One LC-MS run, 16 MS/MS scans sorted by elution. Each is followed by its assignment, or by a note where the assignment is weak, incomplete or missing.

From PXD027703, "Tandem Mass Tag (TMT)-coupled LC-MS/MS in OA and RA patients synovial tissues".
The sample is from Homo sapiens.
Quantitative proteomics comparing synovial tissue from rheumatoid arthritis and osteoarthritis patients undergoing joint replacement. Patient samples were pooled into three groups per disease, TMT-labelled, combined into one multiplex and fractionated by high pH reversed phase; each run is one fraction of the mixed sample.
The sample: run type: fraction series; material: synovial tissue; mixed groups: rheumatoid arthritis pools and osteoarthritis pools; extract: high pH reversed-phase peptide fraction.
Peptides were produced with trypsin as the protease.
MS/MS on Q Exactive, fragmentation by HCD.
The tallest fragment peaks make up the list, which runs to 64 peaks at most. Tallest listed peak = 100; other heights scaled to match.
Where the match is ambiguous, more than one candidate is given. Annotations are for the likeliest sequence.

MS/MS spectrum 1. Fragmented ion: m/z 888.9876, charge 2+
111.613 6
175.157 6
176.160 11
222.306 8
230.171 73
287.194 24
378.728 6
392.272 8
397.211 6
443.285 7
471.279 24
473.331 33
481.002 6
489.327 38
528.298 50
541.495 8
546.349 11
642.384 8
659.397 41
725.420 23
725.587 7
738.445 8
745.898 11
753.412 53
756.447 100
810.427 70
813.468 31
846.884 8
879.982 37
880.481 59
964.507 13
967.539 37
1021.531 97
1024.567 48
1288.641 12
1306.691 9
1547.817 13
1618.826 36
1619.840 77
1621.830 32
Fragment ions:
489.327 → y2 +P[Oxidation]K[TMT6plex]
546.349 → y3 +G
659.397 → y4 +P[Oxidation]
756.447 → y5 +P
813.468 → y6 +G
967.539 → y8 +PG
1024.567 → y9 +G
1306.691 → y12 +GPQ
745.898 → y14++ +PS
287.194 → b1 +[TMT6plex]-G
471.279 → b3 +PS
528.298 → b4 +G
753.412 → b6 +PQ
810.427 → b7 +G
964.507 → b9 +PG
1021.531 → b10 +G
1288.641 → b13 +PP[Oxidation]G
443.285 → a3
725.420 → a6
879.982 → precursor-H2O++
880.481 → precursor-NH3++
230.171 → tag ion
Leading candidate: [TMT6plex]-GPSGPQGPGGPP[Oxidation]GP[Oxidation]K[TMT6plex] - 0.75

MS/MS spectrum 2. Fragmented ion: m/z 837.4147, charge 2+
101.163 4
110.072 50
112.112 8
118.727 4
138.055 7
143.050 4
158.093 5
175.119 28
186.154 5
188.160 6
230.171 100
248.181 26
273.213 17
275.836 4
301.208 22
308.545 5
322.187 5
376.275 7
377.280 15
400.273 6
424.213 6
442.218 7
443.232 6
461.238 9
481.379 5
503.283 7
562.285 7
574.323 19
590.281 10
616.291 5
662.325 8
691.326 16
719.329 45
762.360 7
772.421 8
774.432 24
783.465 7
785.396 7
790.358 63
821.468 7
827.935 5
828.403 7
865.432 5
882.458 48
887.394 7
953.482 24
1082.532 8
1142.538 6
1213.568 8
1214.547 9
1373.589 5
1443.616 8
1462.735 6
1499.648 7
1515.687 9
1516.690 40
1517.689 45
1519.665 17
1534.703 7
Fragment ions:
175.119 → y1 +R
322.187 → y2 +F
785.396 → y7
882.458 → y8 +P
953.482 → y9 +A
1082.532 → y10 +E
301.208 → b1 +[TMT6plex]-A
461.238 → b2 +C[Carbamidomethyl]
590.281 → b3 +E
719.329 → b4 +E
790.358 → b5 +A
1142.538 → b9
1213.568 → b10 +A
158.093 → y1-NH3
442.218 → y3-NH3
865.432 → y8-NH3
443.232 → b2-H2O
273.213 → a1
562.285 → a3
691.326 → a4
762.360 → a5
110.072 → imm. H
230.171 → tag ion
Leading candidate: [TMT6plex]-AC[Carbamidomethyl]EEAPPSAAHFR picked at isotope +2 - 0.99

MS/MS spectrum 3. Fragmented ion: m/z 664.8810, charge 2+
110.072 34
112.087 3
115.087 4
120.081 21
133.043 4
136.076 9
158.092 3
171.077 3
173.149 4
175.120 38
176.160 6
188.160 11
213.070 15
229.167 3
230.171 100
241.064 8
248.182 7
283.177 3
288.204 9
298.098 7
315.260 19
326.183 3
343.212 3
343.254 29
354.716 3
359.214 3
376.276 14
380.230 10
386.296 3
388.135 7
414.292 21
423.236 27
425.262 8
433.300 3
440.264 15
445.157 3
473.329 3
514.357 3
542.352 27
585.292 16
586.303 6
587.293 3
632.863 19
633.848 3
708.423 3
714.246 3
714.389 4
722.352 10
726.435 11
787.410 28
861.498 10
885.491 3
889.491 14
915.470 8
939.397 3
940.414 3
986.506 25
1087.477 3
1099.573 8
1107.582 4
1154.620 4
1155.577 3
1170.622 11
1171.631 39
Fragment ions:
175.120 → y1 +R
343.212 → y3 +PA
440.264 → y4 +P
787.410 → y7 +PSY
915.470 → y8 +Q
986.506 → y9 +A
343.254 → b1 +[TMT6plex]-I
414.292 → b2 +A
542.352 → b3 +Q
726.435 → b5 +PS
889.491 → b6 +Y
158.092 → y1-NH3
326.183 → y3-NH3
423.236 → y4-NH3
586.303 → y5-NH3
708.423 → b5-H2O
315.260 → a1
386.296 → a2
514.357 → a3
861.498 → a6
112.087 → imm. R-NH3
136.076 → imm. Y
230.171 → tag ion
Leading candidate: [TMT6plex]-IAQPSYPPAR - 0.99

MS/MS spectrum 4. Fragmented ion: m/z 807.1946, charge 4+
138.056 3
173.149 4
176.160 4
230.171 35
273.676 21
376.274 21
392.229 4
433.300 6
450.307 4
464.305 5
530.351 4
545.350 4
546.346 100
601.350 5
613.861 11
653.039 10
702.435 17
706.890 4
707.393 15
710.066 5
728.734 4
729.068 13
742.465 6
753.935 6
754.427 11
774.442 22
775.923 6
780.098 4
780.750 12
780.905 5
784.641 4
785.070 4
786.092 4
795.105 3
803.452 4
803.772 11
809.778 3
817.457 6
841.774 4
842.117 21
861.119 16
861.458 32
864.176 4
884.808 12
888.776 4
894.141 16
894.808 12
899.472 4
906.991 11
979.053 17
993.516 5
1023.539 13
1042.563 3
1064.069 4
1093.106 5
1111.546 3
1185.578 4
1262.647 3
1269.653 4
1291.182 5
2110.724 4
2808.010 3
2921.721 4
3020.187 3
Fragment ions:
376.274 → y1 +K[TMT6plex]
433.300 → y2 +G
546.346 → y3 +P[Oxidation]
273.676 → y3++
702.435 → y5 +GV
817.457 → y6 +D
1042.563 → y9 +PGA
1269.653 → y12 +P[Oxidation]GG
906.991 → y15++ +K[TMT6plex]GE
601.350 → b5
707.393 → b11++
979.053 → b14++ +K[TMT6plex]GE
653.039 → b14+++
1064.069 → b16++ +P[Oxidation]G
728.734 → b17+++ +G
780.098 → b19+++ +PG
803.772 → b20+++ +A
1262.647 → b21++ +D
842.117 → b21+++
1291.182 → b22++ +G
861.119 → b22+++
894.141 → b23+++ +V
230.171 → tag ion
861.458 → b22+++ iso1
Leading candidate: [TMT6plex]-GGLGSP[Oxidation]GP[Oxidation]K[TMT6plex]GDK[TMT6plex]GEP[Oxidation]GGPGADGVP[Oxidation]GK[TMT6plex] - 0.35

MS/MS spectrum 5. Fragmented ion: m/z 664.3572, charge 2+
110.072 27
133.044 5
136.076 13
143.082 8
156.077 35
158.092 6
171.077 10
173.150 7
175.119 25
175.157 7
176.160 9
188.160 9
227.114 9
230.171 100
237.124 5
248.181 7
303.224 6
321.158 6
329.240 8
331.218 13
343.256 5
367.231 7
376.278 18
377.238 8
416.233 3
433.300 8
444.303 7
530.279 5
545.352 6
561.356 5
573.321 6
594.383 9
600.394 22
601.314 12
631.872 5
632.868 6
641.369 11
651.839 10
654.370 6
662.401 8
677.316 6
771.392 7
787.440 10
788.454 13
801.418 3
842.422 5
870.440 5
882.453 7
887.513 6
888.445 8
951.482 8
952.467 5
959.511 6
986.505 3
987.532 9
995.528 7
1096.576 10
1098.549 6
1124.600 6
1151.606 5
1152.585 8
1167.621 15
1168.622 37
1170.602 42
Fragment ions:
376.278 → y1 +K[TMT6plex]
433.300 → y2 +G
561.356 → y4 +GA
662.401 → y5 +T
951.482 → y7 +C[Carbamidomethyl]E
377.238 → b1 +[TMT6plex]-F
133.044 → imm. C(cam)
230.171 → tag ion
Leading candidate: [TMT6plex]-FC[Carbamidomethyl]ETGAGK[TMT6plex] - 0.80

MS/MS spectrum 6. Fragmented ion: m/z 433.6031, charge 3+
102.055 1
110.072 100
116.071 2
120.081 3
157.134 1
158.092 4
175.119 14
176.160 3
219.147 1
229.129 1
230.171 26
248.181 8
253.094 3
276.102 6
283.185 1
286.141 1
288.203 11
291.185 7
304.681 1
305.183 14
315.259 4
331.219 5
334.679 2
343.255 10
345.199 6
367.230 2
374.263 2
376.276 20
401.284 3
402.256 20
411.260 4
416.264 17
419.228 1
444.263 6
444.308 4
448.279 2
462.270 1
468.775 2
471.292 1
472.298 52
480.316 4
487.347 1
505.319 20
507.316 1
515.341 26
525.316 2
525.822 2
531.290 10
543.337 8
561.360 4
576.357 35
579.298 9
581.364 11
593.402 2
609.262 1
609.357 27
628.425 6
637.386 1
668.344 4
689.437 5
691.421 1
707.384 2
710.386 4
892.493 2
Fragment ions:
376.276 → y1 +K[TMT6plex]
505.319 → y2 +E
576.357 → y3 +A
689.437 → y4 +L
343.255 → b1 +[TMT6plex]-L
472.298 → b2 +E
609.357 → b3 +H
305.183 → b3++
315.259 → a1
581.364 → a3
102.055 → imm. E
110.072 → imm. H
230.171 → tag ion
Leading candidate: [TMT6plex]-LEHLAEK[TMT6plex] picked at isotope +1 - 0.99

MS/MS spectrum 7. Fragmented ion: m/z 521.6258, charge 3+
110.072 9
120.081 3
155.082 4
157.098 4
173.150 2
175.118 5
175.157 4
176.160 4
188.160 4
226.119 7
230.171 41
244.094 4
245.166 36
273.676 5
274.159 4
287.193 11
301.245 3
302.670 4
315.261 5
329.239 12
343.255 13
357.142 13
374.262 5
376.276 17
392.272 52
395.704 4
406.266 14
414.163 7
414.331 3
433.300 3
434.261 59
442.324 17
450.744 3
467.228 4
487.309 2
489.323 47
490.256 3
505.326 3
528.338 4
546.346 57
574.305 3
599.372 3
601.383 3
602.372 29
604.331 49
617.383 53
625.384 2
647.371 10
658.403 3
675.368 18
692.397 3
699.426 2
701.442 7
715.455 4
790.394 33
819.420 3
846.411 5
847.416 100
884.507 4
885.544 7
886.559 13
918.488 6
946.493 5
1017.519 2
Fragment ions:
376.276 → y1 +K[TMT6plex]
489.323 → y2 +P[Oxidation]
245.166 → y2++
546.346 → y3 +G
273.676 → y3++
617.383 → y4 +A
287.193 → b1 +[TMT6plex]-G
434.261 → b2 +F
604.331 → b4 +P[Oxidation]G
675.368 → b5 +A
790.394 → b6 +D
847.416 → b7 +G
946.493 → b8 +V
1017.519 → b9 +A
528.338 → y3-H2O
599.372 → y4-H2O
699.426 → y5-NH3
406.266 → a2
647.371 → a5
819.420 → a7
918.488 → a8
157.098 → GV internal
244.094 → GAD internal
357.142 → P[Oxidation]GAD internal
414.163 → P[Oxidation]GADG internal
120.081 → imm. F
230.171 → tag ion
Leading candidate: [TMT6plex]-GFP[Oxidation]GADGVAGP[Oxidation]K[TMT6plex] - 0.75

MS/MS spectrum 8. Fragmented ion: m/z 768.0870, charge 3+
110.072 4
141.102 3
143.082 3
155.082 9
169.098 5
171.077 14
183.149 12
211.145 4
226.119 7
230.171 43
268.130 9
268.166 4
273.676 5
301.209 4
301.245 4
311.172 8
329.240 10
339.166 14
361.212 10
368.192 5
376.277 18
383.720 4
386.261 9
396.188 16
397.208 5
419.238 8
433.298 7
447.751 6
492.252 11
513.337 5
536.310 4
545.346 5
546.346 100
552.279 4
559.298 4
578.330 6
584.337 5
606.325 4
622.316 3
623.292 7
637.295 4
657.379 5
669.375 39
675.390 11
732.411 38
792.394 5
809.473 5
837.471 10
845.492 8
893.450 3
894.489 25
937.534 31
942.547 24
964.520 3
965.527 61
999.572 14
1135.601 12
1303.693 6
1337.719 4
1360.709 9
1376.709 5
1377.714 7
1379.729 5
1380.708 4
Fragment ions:
376.277 → y1 +K[TMT6plex]
433.298 → y2 +G
546.346 → y3 +P[Oxidation]
273.676 → y3++
675.390 → y4 +E
732.411 → y5 +G
845.492 → y6 +L
942.547 → y7 +P
999.572 → y8 +G
584.337 → y10++ +PA
1337.719 → y12 +P[Oxidation]G
329.240 → b1 +[TMT6plex]-V
386.261 → b2 +G
669.375 → b5 +P[Oxidation]P[Oxidation]G
837.471 → b7 +PA
894.489 → b8 +G
965.527 → b9 +A
1135.601 → b11 +P[Oxidation]G
1303.693 → b13 +PA
1360.709 → b14 +G
657.379 → y4-H2O
301.245 → a1
809.473 → a7
937.534 → a9
141.102 → PA-CO internal
143.082 → GP[Oxidation]-CO internal
155.082 → GP internal
169.098 → PA internal
171.077 → GP[Oxidation] internal
183.149 → PL-CO internal
211.145 → PL internal
226.119 → GPA internal
268.130 → P[Oxidation]GP internal
268.166 → GPL internal
339.166 → P[Oxidation]GPA internal
396.188 → P[Oxidation]GPAG internal
397.208 → PLGE internal
230.171 → tag ion
Leading candidate: [TMT6plex]-VGP[Oxidation]P[Oxidation]GPAGAP[Oxidation]GPAGPLGEP[Oxidation]GK[TMT6plex] - 0.65; [TMT6plex]-VGPP[Oxidation]GP[Oxidation]AGAP[Oxidation]GPAGPLGEP[Oxidation]GK[TMT6plex] - 0.05
These differ only in where the modification sits.

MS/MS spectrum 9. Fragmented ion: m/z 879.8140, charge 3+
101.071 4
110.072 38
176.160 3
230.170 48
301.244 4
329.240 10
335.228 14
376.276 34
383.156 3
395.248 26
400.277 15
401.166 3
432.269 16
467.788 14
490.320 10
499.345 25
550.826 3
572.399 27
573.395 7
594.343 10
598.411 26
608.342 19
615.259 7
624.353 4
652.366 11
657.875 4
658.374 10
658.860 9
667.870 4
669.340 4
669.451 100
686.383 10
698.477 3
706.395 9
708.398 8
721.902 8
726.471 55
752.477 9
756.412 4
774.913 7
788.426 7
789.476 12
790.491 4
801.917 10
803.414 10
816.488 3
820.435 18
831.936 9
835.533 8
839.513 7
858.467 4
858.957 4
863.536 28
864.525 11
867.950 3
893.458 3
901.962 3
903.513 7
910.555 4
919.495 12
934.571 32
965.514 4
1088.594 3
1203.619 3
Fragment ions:
376.276 → y1 +K[TMT6plex]
572.399 → y3 +PV
669.451 → y4 +P
335.228 → y4++
816.488 → y5 +M[Oxidation]
903.513 → y6 +S
1088.594 → y8 +NA
1203.619 → y9 +D
803.414 → y13++
329.240 → b1 +[TMT6plex]-V
400.277 → b2 +A
499.345 → b3 +V
598.411 → b4 +V
726.471 → b5 +Q
863.536 → b6 +H
432.269 → b6++
934.571 → b7 +A
467.788 → b7++
624.353 → b10++ +PSE
667.870 → b11++ +S
774.913 → b13++ +VD
831.936 → b14++ +N
910.555 → y7-CH4SO
550.826 → b9-H2O++
658.860 → b11-H2O++
708.398 → b12-H2O++
901.962 → b16-H2O++
301.244 → a1
698.477 → a5
835.533 → a6
401.166 → PSES internal
615.259 → PSESVD internal
101.071 → imm. Q
110.072 → imm. H
230.170 → tag ion
Leading candidate: [TMT6plex]-VAVVQHAPSESVDNASM[Oxidation]PPVK[TMT6plex] picked at isotope +1 - 0.99

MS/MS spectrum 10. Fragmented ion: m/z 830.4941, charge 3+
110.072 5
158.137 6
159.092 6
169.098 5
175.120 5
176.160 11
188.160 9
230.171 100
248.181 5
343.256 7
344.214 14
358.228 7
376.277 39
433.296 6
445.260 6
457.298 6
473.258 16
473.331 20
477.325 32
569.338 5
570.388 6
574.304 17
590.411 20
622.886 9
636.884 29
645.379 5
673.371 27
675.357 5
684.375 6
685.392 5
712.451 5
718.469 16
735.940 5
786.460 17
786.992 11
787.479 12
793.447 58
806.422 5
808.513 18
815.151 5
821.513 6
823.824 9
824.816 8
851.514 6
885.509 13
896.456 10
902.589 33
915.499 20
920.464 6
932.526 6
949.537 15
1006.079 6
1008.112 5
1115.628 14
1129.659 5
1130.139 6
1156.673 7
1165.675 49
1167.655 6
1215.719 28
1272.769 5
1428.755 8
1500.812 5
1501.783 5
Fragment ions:
376.277 → y1 +K[TMT6plex]
477.325 → y2 +T
590.411 → y3 +I
718.469 → y4 +Q
902.589 → y6 +AL
1215.719 → y9 +PTD
786.992 → y10++ +K[TMT6plex]
851.514 → y11++ +E
1008.112 → y14++ +TVI
344.214 → b1 +[TMT6plex]-N
473.258 → b2 +E
574.304 → b3 +T
673.371 → b4 +V
786.460 → b5 +I
915.499 → b6 +E
1272.769 → b7 +K[TMT6plex]
636.884 → b7++
735.940 → b9++ +PT
793.447 → b10++ +D
885.509 → b12++ +AL
949.537 → b13++ +Q
1006.079 → b14++ +I
445.260 → a2
645.379 → a4
823.824 → precursor-H2O+++
230.171 → tag ion
Leading candidate: [TMT6plex]-NETVIEK[TMT6plex]PTDALQITK[TMT6plex] picked at isotope +2 - 0.99

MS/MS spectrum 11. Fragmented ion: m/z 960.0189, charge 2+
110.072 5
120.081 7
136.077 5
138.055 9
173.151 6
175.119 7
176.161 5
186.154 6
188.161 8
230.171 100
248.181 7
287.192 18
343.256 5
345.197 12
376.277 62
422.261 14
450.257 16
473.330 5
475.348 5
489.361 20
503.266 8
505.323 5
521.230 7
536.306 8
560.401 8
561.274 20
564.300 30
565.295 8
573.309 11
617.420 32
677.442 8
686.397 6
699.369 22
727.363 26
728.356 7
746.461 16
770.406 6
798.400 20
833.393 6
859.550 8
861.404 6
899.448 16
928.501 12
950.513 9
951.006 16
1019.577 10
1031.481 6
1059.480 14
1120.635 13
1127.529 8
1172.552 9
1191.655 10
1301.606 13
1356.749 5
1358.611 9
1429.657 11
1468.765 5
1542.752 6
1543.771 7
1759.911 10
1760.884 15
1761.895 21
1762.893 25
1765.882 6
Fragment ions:
376.277 → y1 +K[TMT6plex]
489.361 → y2 +L
560.401 → y3 +A
617.420 → y4 +G
746.461 → y5 +E
859.550 → y6 +L
1019.577 → y7 +C[Carbamidomethyl]
1120.635 → y8 +T
1191.655 → y9 +A
1468.765 → y11 +NY
287.192 → b1 +[TMT6plex]-G
450.257 → b2 +Y
564.300 → b3 +N
727.363 → b4 +Y
798.400 → b5 +A
899.448 → b6 +T
1059.480 → b7 +C[Carbamidomethyl]
1172.552 → b8 +L
1301.606 → b9 +E
1429.657 → b11 +GA
1542.752 → b12 +L
422.261 → a2
536.306 → a3
699.369 → a4
770.406 → a5
1031.481 → a7
950.513 → precursor-H2O++
951.006 → precursor-NH3++
136.077 → imm. Y
230.171 → tag ion
Leading candidate: [TMT6plex]-GYNYATC[Carbamidomethyl]LEGALK[TMT6plex] picked at isotope +1 - 0.99

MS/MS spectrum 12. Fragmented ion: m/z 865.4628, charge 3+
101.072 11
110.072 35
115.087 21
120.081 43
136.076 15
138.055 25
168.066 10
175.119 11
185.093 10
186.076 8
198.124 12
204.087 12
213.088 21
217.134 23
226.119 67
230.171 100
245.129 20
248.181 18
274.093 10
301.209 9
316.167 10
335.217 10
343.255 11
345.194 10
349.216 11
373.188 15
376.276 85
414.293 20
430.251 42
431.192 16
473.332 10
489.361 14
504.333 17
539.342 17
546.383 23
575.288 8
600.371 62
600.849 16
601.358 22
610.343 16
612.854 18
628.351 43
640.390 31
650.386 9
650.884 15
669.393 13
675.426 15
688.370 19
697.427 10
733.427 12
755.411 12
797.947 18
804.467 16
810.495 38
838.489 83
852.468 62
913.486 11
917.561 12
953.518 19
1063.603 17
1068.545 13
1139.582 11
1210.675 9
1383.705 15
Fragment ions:
376.276 → y1 +K[TMT6plex]
539.342 → y2 +Y
640.390 → y3 +T
755.411 → y4 +D
852.468 → y5 +P
953.518 → y6 +T
1068.545 → y7 +D
1139.582 → y8 +A
1383.705 → y10 +PF
301.209 → b1 +[TMT6plex]-A
430.251 → b2 +E
628.351 → b4 +PT
838.489 → b6 +PL
1063.603 → b8 +PQ
1210.675 → b9 +F
610.343 → b4-H2O
810.495 → a6
316.167 → PFA internal
373.188 → PQF internal
431.192 → PFAD internal
101.072 → imm. Q
120.081 → imm. F
136.076 → imm. Y
230.171 → tag ion
Leading candidate: [TMT6plex]-AEPTPLPQFPFADTPDTYK[TMT6plex] picked at isotope +1 - 0.99

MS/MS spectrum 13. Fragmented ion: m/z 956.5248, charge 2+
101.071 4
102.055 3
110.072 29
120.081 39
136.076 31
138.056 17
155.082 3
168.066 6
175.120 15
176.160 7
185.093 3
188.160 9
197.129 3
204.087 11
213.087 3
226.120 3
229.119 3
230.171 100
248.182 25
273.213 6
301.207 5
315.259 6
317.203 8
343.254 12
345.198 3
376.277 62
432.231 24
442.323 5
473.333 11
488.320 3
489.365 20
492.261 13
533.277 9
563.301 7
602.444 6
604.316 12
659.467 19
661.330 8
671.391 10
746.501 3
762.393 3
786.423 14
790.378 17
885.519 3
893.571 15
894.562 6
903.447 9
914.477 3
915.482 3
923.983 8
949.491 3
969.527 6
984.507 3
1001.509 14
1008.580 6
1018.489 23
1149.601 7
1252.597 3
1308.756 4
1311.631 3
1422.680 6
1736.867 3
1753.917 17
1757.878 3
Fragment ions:
376.277 → y1 +K[TMT6plex]
489.365 → y2 +L
602.444 → y3 +L
659.467 → y4 +G
746.501 → y5 +S
893.571 → y6 +F
317.203 → b1 +[TMT6plex]-S
432.231 → b2 +D
533.277 → b3 +T
604.316 → b4 +A
661.330 → b5 +G
790.378 → b6 +E
1018.489 → b8 +LD
1252.597 → b10 +FS
102.055 → imm. E
120.081 → imm. F
230.171 → tag ion
Leading candidate: [TMT6plex]-SDTAGELDFSGLLK[TMT6plex] picked at isotope +1 - 0.90

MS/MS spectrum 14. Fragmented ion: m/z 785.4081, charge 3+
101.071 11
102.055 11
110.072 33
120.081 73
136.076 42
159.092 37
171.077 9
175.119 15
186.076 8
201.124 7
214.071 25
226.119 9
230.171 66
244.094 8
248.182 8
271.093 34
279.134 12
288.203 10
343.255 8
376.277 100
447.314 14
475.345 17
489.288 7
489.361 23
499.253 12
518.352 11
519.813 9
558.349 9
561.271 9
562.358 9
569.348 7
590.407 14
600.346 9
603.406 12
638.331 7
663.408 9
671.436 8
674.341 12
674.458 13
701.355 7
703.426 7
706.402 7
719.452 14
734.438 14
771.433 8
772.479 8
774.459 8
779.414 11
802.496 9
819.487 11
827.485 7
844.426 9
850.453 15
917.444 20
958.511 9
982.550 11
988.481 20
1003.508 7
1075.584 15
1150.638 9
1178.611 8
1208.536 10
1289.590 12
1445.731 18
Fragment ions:
376.277 → y1 +K[TMT6plex]
475.345 → y2 +V
603.406 → y3 +Q
802.496 → y5 +QA
561.271 → b3 +[TMT6plex]-EDS
917.444 → b6 +LQD
988.481 → b7 +A
1289.590 → b9 +WD
101.071 → imm. Q
102.055 → imm. E
136.076 → imm. Y
159.092 → imm. W
230.171 → tag ion
Leading candidate: [TMT6plex]-EDSLQDAWDYVQAQVK[TMT6plex] picked at isotope +1 - 0.99

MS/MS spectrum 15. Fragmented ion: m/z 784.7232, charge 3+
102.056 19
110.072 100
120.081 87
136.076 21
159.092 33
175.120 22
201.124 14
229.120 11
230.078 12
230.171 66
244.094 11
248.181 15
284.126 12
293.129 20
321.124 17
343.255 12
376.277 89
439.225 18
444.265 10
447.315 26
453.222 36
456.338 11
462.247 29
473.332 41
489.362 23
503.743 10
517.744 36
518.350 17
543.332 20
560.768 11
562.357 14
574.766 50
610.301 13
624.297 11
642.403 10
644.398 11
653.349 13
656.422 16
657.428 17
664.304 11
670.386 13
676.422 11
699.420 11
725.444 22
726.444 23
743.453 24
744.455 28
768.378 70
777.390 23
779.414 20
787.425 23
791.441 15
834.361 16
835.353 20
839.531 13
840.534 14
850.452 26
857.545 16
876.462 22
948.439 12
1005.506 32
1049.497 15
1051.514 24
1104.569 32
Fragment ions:
175.120 → y1 +R
462.247 → y3 +WT
664.304 → y5 +SD
777.390 → y6 +L
876.462 → y7 +V
1005.506 → y8 +E
1104.569 → y9 +V
653.349 → b3 +[TMT6plex]-FFE
768.378 → b4 +D
453.222 → b5++ +H
517.744 → b6++ +E
574.766 → b7++ +N
624.297 → b8++ +V
102.056 → imm. E
110.072 → imm. H
120.081 → imm. F
159.092 → imm. W
230.171 → tag ion
Leading candidate: [TMT6plex]-FFEDHENVVEVLSDWTR picked at isotope +1 - 0.99

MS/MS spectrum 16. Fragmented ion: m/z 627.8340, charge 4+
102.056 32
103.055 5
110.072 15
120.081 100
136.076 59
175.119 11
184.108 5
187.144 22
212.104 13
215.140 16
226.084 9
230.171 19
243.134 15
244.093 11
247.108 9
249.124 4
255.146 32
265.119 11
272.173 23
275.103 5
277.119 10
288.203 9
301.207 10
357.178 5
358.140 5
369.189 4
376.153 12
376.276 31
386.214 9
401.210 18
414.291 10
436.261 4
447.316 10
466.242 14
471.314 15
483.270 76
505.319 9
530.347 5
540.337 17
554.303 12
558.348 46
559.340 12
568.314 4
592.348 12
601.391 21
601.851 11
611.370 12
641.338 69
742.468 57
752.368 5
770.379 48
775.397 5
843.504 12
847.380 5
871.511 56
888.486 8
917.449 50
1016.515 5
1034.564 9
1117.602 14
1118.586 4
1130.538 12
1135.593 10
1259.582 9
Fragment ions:
175.119 → y1 +R
272.173 → y2 +P
386.214 → y3 +N
483.270 → y4 +P
554.303 → y5 +A
641.338 → y6 +S
770.379 → y7 +E
917.449 → y8 +F
1016.515 → y9 +V
301.207 → b1 +[TMT6plex]-A
414.291 → b2 +L
471.314 → b3 +G
558.348 → b4 +S
742.468 → b6 +AI
871.511 → b7 +E
1034.564 → b8 +Y
255.146 → y2-NH3
369.189 → y3-NH3
466.242 → y4-NH3
752.368 → y7-H2O
540.337 → b4-H2O
611.370 → b5-H2O
1117.602 → b9-H2O
530.347 → a4
184.108 → PN-CO internal
187.144 → TI-CO internal
212.104 → PN internal
215.140 → TI internal
226.084 → EN-H2O internal
243.134 → IE internal
244.093 → EN internal
247.108 → YT-H2O internal
249.124 → FE-CO internal
265.119 → YT internal
277.119 → FE internal
357.178 → IEN internal
102.056 → imm. E
120.081 → imm. F
136.076 → imm. Y
230.171 → tag ion
Leading candidate: [TMT6plex]-ALGSAIEYTIENVFESAPNPR picked at isotope +1 - 0.98